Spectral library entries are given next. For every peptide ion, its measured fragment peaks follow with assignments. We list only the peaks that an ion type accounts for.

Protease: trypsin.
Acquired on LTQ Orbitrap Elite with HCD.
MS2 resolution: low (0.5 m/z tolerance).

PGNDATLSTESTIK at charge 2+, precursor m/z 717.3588
(129.04;44) [y1-H2O+]
(147.15;50) [y1+]
(260.11;32) [y2+]
(269.02;43) [b3+]
(384.16;65) [b4+]
(438.15;77) [b5-NH3+]
(448.16;27) [y4+]
(538.15;48) [b6-H2O+]
(556.25;26) [b6+]
(577.51;32) [y5+]
(583.50;41) [y11++]
(708.54;100) [parent-H2O++]
(765.54;77) [y7+]
(878.47;55) [y8+]
(879.51;28) [y8+ isotope]
(979.61;52) [y9+]
(1050.45;47) [y10+]
(1336.79;48) [y13+]
Confidence in the match: high, 99%

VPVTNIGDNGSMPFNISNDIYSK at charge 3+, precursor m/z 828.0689
(169.14;10) [a2+]
(217.14;27) [y2-NH3+]
(234.17;17) [y2+]
(397.22;26) [y3+]
(484.47;10) [b10++]
(624.43;20) [b6+]
(625.42;14) [y5+]
(649.54;100) [y11++]
(715.12;22) [y12++]
(739.45;17) [y6+]
(740.42;9) [y6+ isotope]
(796.61;15) [b8+]
(797.45;8) [b8+ isotope]
(809.39;8) [y7-NH3+]
(939.54;28) [y8+]
(940.54;18) [y8+ isotope]
(1036.55;55) [y9-NH3+ or b11-H2O+]
(1053.58;39) [y9+]
(1054.59;63) [b11+]
(1055.55;27) [b11+ isotope]
(1167.56;17) [b12-H2O+]
(1168.57;21) [b22++ or b12-NH3+]
(1185.62;38) [b12+]
(1186.62;28) [b12+ isotope]
(1200.66;20) [y10+]
(1201.65;8) [y10+ isotope]
(1280.69;10) [y11-NH3+]
(1297.74;81) [y11+]
(1298.75;67) [y11+ isotope]
Confidence in the match: high, 99%

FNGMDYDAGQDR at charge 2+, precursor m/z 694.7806
(135.98;22) [imm Y]
(175.16;40) [y1+]
(245.09;23) [b2-NH3+]
(262.12;40) [b2+]
(301.20;21) [b3-H2O+]
(319.17;57) [b3+]
(418.25;17) [y3+]
(475.23;43) [y4+]
(529.27;19) [y5-NH3+]
(546.29;100) [y5+]
(621.20;13) [y11++]
(661.38;65) [y6+]
(662.52;22) [y6+ isotope]
(824.38;89) [y7+]
(825.43;24) [y7+ isotope]
(939.44;93) [y8+]
(940.38;31) [y8+ isotope]
(1070.46;20) [y9+]
(1127.53;90) [y10+]
(1128.55;36) [y10+ isotope]
(1241.63;15) [y11+]
Confidence in the match: high, 99%

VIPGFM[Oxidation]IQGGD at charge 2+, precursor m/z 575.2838
(120.07;20) [imm F]
(134.00;66) [y1+]
(185.17;100) [a2+]
(191.11;41) [y2+]
(213.19;34) [b2+]
(248.14;38) [y3+]
(358.18;13) [y4-H2O+]
(376.22;16) [y4+]
(636.26;16) [y6+]
(774.43;9) [b7+]
(937.48;50) [y9+]
(938.45;19) [y9+ isotope]
Confidence in the match: high, 98%

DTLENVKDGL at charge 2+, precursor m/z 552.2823
(132.10;17) [y1+]
(189.12;77) [y2+ or a2+]
(199.08;28) [b2-H2O+]
(217.07;78) [b2+]
(312.15;66) [b3-H2O+]
(432.25;88) [y4+]
(433.25;23) [y4+ isotope]
(444.23;16) [y8++]
(531.36;35) [y5+]
(532.30;16) [y5+ isotope]
(543.42;33) [parent-H2O++]
(645.35;100) [y6+]
(646.33;30) [y6+ isotope]
(672.30;36) [b6+]
(774.46;96) [y7+]
(775.42;31) [y7+ isotope]
(887.55;42) [y8+]
(888.51;18) [y8+ isotope]
Confidence in the match: high, 99%